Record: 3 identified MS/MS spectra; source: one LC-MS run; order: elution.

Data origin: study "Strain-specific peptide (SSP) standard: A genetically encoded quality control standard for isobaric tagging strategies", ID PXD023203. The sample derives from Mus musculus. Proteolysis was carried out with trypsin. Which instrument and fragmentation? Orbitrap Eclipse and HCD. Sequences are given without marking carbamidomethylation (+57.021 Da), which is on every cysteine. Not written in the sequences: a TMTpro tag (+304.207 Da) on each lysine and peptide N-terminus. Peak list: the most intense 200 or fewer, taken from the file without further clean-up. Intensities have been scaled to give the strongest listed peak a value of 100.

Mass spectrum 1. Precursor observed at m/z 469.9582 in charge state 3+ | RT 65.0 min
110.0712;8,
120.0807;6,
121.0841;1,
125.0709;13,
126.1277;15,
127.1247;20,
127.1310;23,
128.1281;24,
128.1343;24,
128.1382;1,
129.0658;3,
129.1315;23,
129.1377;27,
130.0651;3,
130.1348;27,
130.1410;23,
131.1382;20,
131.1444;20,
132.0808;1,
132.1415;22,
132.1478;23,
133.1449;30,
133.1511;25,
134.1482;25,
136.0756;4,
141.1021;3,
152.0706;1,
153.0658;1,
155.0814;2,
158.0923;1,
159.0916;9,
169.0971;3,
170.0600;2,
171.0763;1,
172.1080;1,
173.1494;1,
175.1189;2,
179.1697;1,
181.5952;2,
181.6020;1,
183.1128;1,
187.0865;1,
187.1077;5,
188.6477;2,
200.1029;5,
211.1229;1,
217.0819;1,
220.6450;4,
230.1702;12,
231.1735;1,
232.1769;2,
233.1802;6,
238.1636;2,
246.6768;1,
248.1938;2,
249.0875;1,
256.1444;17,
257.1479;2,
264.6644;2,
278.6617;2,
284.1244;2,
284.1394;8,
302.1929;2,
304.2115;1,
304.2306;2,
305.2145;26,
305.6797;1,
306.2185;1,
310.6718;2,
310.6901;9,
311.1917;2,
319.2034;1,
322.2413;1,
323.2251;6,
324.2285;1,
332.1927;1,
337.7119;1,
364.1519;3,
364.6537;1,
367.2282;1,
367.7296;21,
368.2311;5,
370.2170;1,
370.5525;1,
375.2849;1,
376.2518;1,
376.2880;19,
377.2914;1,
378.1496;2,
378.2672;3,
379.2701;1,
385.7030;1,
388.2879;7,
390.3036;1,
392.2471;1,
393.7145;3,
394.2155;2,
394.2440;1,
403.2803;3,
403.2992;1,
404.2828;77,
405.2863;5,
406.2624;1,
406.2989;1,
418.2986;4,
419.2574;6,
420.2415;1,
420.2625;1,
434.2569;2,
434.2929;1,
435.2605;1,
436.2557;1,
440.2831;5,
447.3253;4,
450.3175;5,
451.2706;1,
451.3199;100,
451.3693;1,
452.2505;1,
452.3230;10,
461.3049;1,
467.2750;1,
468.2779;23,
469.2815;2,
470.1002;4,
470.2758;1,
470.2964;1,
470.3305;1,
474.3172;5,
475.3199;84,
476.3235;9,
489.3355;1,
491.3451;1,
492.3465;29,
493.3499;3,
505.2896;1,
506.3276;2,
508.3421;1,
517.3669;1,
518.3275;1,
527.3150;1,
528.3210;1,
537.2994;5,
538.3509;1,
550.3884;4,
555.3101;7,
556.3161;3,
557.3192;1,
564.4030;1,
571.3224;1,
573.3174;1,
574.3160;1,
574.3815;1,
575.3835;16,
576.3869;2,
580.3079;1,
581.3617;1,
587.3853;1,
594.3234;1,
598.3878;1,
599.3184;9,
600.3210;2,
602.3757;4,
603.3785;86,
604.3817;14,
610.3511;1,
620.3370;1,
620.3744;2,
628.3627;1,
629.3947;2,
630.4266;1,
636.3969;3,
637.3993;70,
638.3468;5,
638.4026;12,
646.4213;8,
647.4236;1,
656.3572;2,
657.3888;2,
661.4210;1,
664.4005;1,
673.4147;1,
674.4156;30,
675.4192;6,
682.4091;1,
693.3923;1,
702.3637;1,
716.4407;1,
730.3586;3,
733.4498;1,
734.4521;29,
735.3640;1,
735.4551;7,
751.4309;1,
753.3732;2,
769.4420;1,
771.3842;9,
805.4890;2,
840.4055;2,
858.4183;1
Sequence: VAQAPWK, 0.99
PTMs: only the fixed ones; Chemical formula: C54[13C]14H108N12[15N]4O15; Mass error: -0.2 ppm
What each peak is:
451.3199  y1
637.3993  y2
319.2034  y2++
734.4521  y3
367.7296  y3++
805.4890  y4
467.2750  y5++
404.2828  b1
475.3199  b2
603.3785  b3
674.4156  b4
434.2929  y1-NH3
620.3744  y2-NH3
310.6901  y2-NH3++
716.4407  y3-H2O
657.3888  b4-NH3
376.2880  a1
447.3253  a2
575.3835  a3
646.4213  a4
141.1021  int(AP-CO)
169.0971  int(AP)
172.1080  int(AQ-CO)
200.1029  int(AQ)
256.1444  int(PW-CO)
284.1394  int(PW)
159.0916  imm W
305.2145  whole tag
126.1277  reporter ion
127.1247  reporter ion
127.1310  reporter ion
128.1281  reporter ion
128.1343  reporter ion
128.1382  reporter ion
129.1315  reporter ion
129.1377  reporter ion
130.1348  reporter ion
130.1410  reporter ion
131.1382  reporter ion
131.1444  reporter ion
132.1415  reporter ion
132.1478  reporter ion
133.1449  reporter ion
133.1511  reporter ion
134.1482  reporter ion
257.1479  int(PW-CO) 13C
306.2185  whole tag 13C
311.1917  y2-NH3++ 13C
368.2311  y3++ 13C
377.2914  a1 13C
405.2863  b1 13C
452.3230  y1 13C
476.3235  b2 13C
576.3869  a3 13C
604.3817  b3 13C
638.4026  y2 13C
647.4236  a4 13C
675.4192  b4 13C
735.4551  y3 13C

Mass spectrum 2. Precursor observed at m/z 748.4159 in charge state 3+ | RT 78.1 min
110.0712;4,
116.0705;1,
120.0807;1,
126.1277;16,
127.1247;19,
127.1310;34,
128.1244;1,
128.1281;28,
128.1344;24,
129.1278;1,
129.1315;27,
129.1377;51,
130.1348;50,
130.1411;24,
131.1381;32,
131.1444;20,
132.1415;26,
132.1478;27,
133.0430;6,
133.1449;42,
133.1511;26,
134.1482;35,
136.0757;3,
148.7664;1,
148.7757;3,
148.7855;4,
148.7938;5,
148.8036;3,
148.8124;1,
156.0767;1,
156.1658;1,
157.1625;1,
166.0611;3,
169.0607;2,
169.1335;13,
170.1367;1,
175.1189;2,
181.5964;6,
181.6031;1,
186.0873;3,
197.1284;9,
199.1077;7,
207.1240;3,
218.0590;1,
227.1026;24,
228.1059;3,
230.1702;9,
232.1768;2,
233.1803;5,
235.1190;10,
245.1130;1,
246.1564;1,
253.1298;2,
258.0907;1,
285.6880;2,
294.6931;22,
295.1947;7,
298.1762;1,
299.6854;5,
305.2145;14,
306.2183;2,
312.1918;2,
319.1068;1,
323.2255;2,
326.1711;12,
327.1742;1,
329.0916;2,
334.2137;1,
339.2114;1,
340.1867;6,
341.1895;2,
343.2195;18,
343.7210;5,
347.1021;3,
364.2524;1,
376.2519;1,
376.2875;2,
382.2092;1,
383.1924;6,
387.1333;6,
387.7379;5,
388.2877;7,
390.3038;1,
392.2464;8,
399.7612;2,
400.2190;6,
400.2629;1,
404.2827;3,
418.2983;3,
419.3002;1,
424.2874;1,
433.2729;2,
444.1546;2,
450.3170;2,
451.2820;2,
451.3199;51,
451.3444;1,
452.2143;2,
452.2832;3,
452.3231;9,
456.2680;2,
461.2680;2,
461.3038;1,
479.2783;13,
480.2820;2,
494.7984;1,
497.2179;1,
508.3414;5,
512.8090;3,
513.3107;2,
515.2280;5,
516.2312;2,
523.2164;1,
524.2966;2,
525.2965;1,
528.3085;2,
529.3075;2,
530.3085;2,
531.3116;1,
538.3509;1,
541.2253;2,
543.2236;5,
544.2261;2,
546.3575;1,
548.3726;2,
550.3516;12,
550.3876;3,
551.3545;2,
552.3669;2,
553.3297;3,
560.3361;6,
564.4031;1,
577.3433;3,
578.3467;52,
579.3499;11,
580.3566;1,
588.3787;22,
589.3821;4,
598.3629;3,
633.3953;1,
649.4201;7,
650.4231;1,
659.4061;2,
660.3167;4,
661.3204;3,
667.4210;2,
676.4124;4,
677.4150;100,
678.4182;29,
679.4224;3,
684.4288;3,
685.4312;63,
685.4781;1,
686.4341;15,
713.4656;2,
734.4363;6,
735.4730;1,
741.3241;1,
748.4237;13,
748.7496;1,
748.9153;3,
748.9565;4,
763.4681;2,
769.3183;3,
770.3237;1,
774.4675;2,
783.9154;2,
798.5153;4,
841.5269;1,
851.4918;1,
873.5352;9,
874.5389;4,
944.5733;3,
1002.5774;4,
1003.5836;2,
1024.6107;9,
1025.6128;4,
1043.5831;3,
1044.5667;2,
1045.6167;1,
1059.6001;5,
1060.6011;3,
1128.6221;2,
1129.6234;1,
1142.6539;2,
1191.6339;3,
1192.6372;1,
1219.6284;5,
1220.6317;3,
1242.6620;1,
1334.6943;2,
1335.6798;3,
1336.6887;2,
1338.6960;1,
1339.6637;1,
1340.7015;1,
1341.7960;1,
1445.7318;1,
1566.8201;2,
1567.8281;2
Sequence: SSVVPVEGCPELPHK, 0.99
PTMs: only the fixed ones; Chemical formula: C87[13C]14H165N21[15N]4O29S; Mass error: -0.8 ppm
What each peak is:
451.3199  y1
588.3787  y2
294.6931  y2++
685.4312  y3
343.2195  y3++
798.5153  y4
399.7612  y4++
1024.6107  y6
512.8090  y6++
1566.8201  y11
783.9154  y11++
392.2464  b1
479.2783  b2
578.3467  b3
677.4150  b4
774.4675  b5
873.5352  b6
1002.5774  b7
1059.6001  b8
1219.6284  b9
1445.7318  b11
667.4210  y3-H2O
461.2680  b2-H2O
560.3361  b3-H2O
659.4061  b4-H2O
364.2524  a1
451.2820  a2
550.3516  a3
649.4201  a4
1191.6339  a9
169.1335  int(VP-CO)
197.1284  int(VP)
199.1077  int(PE-CO)
207.1240  int(PH-CO)
218.0590  int(GC)
227.1026  int(PE)
235.1190  int(PH)
258.0907  int(CP)
326.1711  int(PVE)
329.0916  int(EGC-H2O)
340.1867  int(PEL)
347.1021  int(EGC)
383.1924  int(PVEG)
387.1333  int(CPE)
444.1546  int(EGCP)
543.2236  int(PVEGC)
110.0712  imm H
133.0430  imm C(cam)
305.2145  whole tag
126.1277  reporter ion
127.1247  reporter ion
127.1310  reporter ion
128.1244  reporter ion
128.1281  reporter ion
128.1344  reporter ion
129.1278  reporter ion
129.1315  reporter ion
129.1377  reporter ion
130.1348  reporter ion
130.1411  reporter ion
131.1381  reporter ion
131.1444  reporter ion
132.1415  reporter ion
132.1478  reporter ion
133.1449  reporter ion
133.1511  reporter ion
134.1482  reporter ion
170.1367  int(VP-CO) 13C
228.1059  int(PE) 13C
295.1947  y2++ 13C
306.2183  whole tag 13C
327.1742  int(PVE) 13C
341.1895  int(PEL) 13C
343.7210  y3++ 13C
400.2629  y4++ 13C
480.2820  b2 13C
513.3107  y6++ 13C
544.2261  int(PVEGC) 13C
551.3545  a3 13C
579.3499  b3 13C
580.3566  b3 13C2
589.3821  y2 13C
650.4231  a4 13C
678.4182  b4 13C
679.4224  b4 13C2
686.4341  y3 13C
874.5389  b6 13C
1003.5836  b7 13C
1025.6128  y6 13C
1060.6011  b8 13C
1192.6372  a9 13C
1220.6317  b9 13C
1567.8281  y11 13C

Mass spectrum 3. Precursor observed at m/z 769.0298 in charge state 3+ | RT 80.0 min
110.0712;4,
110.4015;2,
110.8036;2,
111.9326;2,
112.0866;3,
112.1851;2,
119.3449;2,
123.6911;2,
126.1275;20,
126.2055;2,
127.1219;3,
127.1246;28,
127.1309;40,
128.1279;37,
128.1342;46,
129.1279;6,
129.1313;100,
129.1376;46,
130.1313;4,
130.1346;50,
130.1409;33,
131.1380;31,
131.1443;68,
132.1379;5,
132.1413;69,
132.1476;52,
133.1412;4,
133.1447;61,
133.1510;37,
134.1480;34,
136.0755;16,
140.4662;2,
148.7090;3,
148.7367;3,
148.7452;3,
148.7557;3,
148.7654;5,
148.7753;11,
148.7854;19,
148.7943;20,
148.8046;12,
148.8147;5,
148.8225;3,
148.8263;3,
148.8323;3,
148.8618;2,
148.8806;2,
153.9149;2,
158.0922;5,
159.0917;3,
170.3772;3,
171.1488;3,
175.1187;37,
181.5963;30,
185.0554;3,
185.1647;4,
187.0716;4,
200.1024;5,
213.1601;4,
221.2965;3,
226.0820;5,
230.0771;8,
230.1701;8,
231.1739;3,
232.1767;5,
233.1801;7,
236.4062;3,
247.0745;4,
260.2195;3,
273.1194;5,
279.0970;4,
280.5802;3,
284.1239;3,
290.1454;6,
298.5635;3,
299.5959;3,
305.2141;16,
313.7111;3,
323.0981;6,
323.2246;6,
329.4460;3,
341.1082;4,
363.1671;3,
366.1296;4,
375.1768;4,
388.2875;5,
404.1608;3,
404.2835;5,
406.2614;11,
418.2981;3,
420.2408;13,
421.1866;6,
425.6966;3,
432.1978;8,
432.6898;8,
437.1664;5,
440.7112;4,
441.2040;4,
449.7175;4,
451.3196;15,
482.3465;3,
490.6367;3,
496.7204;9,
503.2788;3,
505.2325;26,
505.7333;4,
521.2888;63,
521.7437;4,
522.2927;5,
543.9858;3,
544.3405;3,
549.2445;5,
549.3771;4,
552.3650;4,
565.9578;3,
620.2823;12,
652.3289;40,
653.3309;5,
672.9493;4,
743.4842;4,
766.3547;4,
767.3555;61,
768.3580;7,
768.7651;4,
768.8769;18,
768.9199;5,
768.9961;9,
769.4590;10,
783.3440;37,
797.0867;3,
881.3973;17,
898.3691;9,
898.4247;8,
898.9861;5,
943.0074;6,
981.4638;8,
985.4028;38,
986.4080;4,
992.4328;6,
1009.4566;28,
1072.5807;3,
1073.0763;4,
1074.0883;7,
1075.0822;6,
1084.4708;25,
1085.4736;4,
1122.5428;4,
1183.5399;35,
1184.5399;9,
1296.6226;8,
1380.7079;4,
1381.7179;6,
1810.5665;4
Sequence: TDMDNQIVVSDYAQMDR, 0.99
PTMs: only the fixed ones; Chemical formula: C89[13C]7H154N24[15N]2O35S2; Mass error: -0.5 ppm
What each peak is:
175.1187  y1
290.1454  y2
421.1866  y3
549.2445  y4
620.2823  y5
783.3440  y6
898.3691  y7
985.4028  y8
1084.4708  y9
1183.5399  y10
1296.6226  y11
406.2614  b1
521.2888  b2
652.3289  b3
767.3555  b4
881.3973  b5
1009.4566  b6
1122.5428  b7
158.0922  y1-NH3
273.1194  y2-NH3
404.1608  y3-NH3
503.2788  b2-H2O
992.4328  b6-NH3
981.4638  a6
185.1647  int(IV-CO)
200.1024  int(AQ)
213.1601  int(IV)
230.0771  int(DN)
247.0745  int(DM)
279.0970  int(DY)
363.1671  int(YAQ)
366.1296  int(SDY)
437.1664  int(SDYA)
112.0866  imm R-NH3
136.0755  imm Y
305.2141  whole tag
126.1275  reporter ion
127.1219  reporter ion
127.1246  reporter ion
127.1309  reporter ion
128.1279  reporter ion
128.1342  reporter ion
129.1279  reporter ion
129.1313  reporter ion
129.1376  reporter ion
130.1313  reporter ion
130.1346  reporter ion
130.1409  reporter ion
131.1380  reporter ion
131.1443  reporter ion
132.1379  reporter ion
132.1413  reporter ion
132.1476  reporter ion
133.1412  reporter ion
133.1447  reporter ion
133.1510  reporter ion
134.1480  reporter ion
522.2927  b2 13C
653.3309  b3 13C
768.3580  b4 13C
986.4080  y8 13C
1085.4736  y9 13C
1184.5399  y10 13C